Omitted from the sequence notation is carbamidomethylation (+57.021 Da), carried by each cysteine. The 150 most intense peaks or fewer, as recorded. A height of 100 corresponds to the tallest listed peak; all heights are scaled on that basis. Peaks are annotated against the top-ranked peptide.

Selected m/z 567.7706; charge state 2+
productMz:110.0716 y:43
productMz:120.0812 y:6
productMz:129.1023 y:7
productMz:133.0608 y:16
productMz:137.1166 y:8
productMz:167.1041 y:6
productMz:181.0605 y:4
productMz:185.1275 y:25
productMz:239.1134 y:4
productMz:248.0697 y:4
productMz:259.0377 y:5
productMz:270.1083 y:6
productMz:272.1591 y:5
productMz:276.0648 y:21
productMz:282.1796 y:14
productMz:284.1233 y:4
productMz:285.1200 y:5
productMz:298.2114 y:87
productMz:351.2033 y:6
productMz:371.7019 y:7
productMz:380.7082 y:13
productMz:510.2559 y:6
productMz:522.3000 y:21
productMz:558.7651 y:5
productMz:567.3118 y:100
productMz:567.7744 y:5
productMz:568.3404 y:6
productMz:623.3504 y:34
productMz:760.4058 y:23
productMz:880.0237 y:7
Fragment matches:
ion	m/z
y1 +R[+10.0083]	185.1275
y2 +S	272.1591
y4 +LH	522.3000
y5 +T	623.3504
y6 +H	760.4058
y6++	380.7082
y8++ +CV	510.2559
b2 +DC	276.0648
y6-H2O++	371.7019
a2	248.0697
precursor-H2O++	558.7651
precursor++	567.7744
int. HT	239.1134
Imm-H	110.0716
Potential peptides:
* DCVHTLHSR[+10.0083]: 0.99
PTMs: a heavy SILAC label on R9
Elemental formula: C39[13C]6H73N13[15N]4O15S
Precursor mass error: -0.8 ppm
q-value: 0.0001
Protein: DNA repair protein complementing XP-C cells (XPC, Q01831)
Taxon: Homo sapiens

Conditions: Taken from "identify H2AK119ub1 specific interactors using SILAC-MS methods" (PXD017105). Source species: Homo sapiens. Sample details: strain: HEK293T; material: nuclear extract pull-down; extract: mononucleosome pull-down, in-gel digest; bait: H2AK119ub1 mononucleosome and unmodified H2A mononucleosome mixed. Proteolytic enzyme: trypsin. The spectra come from Q Exactive, and fragmentation was by HCD.